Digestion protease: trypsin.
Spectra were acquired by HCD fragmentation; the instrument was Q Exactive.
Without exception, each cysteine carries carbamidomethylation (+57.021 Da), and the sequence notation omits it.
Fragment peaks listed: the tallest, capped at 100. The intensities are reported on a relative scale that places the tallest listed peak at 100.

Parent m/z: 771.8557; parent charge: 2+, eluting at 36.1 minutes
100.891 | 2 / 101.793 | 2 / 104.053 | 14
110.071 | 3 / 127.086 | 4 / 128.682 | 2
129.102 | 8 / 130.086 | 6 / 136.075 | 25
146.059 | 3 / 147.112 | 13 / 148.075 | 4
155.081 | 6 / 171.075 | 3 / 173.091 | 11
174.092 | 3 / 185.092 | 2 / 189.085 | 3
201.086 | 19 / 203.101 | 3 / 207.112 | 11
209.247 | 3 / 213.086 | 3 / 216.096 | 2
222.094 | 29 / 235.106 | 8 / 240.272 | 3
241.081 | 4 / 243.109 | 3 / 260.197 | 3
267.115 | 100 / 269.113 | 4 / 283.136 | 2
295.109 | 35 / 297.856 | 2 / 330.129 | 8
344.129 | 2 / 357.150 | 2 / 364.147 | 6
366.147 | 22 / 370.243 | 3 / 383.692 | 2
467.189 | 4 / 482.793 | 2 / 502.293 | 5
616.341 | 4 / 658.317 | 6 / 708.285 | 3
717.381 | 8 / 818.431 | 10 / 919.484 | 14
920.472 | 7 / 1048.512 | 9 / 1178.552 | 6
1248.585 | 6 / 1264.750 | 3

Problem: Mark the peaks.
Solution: 147.112 -> y1 +K, 260.197 -> y2 +I, 502.293 -> y4 +NQ, 616.341 -> y5 +N, 717.381 -> y6 +T, 818.431 -> y7 +T, 919.484 -> y8 +T, 1048.512 -> y9 +E, 1248.585 -> y11 +AE, 295.109 -> b2 +MY, 366.147 -> b3 +A, 129.102 -> y1-H2O, 130.086 -> y1-NH3, 370.243 -> y3-H2O, 267.115 -> a2, 173.091 -> internal AE-CO, 185.092 -> internal TT-H2O, 201.086 -> internal AE, 203.101 -> internal TT, 207.112 -> internal YA-CO, 216.096 -> internal TN, 235.106 -> internal YA, 243.109 -> internal NQ, 330.129 -> internal AEE, 357.150 -> internal NNQ, 364.147 -> internal YAE, 104.053 -> imm. M, 136.075 -> imm. Y

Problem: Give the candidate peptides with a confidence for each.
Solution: MYAEETTTNNQIK [99%]